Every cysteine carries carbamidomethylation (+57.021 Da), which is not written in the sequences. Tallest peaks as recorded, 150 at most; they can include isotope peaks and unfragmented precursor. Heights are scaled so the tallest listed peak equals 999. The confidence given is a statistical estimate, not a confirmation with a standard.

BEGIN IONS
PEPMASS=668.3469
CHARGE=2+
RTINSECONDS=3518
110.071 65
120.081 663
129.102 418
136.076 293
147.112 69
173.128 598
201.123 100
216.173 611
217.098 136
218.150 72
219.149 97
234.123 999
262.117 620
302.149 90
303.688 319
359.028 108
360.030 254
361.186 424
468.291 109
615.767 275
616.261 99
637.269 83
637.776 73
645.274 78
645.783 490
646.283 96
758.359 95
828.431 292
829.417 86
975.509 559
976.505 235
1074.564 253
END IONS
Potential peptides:
* NFVFTMQHLAK | 0.99
Modified residues: none; Formula: C62H94N16O15S; Calculated monoisotopic mass: 1334.6805 Da; Error: -1.0 ppm; Share of listed intensity explained: 56%; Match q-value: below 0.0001; Stretches of unproven order: N1-F2, T5-Q7, H8-L9
Annotation: a2 (234.12); immonium F (120.08); b2 (262.12); y8 (975.51); b3 (361.19); y1-H2O (129.10); y7 (828.43); y9 (1074.56); y8+i (976.51); y4 (468.29); y2-NH3 (201.12); y2 (218.15); y1 (147.11); immonium H (110.07)

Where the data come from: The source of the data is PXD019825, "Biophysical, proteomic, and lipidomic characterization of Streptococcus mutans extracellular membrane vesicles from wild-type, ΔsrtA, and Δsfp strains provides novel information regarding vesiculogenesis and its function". organism=Streptococcus mutans serotype C. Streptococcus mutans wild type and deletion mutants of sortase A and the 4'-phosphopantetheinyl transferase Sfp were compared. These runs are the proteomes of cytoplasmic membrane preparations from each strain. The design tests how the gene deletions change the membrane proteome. Experimental condition: material: cytoplasmic membrane; medium: Terleckyj defined medium; genotype: wild type. Cleavage enzyme: trypsin. What were the spectra measured on? Q Exactive HF.